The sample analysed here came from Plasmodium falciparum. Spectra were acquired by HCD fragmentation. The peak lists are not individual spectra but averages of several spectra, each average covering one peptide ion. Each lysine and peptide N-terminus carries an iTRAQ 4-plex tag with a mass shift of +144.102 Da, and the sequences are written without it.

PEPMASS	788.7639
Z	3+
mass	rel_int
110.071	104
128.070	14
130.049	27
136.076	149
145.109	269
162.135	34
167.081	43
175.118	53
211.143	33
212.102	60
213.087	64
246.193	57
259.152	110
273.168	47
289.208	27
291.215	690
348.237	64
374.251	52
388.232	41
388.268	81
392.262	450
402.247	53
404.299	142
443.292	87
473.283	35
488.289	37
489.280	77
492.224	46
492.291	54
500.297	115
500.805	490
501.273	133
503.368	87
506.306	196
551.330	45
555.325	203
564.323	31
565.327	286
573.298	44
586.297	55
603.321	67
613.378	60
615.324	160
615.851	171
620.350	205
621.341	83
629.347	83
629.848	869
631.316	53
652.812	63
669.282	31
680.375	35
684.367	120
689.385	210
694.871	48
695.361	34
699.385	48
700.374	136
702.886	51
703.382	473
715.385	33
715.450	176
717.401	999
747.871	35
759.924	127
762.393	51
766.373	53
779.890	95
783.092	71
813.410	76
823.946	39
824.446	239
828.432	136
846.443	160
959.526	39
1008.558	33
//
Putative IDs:
1. QLNIKDEEFIEPNNTK: 0.99
PTMs: only the fixed ones
Calculated monoisotopic mass: 2363.2698 Da
Matched intensity: 67%
Bond coverage: 14 of 15
Fragment annotation:
mz,ion
145.109,cleaved tag
212.102,int. PN
273.168,b1
291.215,y1
374.251,y2-H2O
388.232,int. KD
392.262,y2
443.292,b5++
488.289,y3-H2O
489.280,y3-NH3
492.291,b6-NH3++
500.297,b3
500.805,b6++
506.306,y3
565.327,b7++
603.321,y4-NH3
613.378,b4
620.350,y4
621.341,b8-NH3++
629.848,b8++
694.871,b9-NH3++
695.361,b9-NH3++ isotope
699.385,y5-H2O
700.374,y5-NH3
703.382,b9++
717.401,y5
759.924,b10++
783.092,p-NH3+++
824.446,b11++
828.432,y6-H2O
846.443,y6
959.526,y7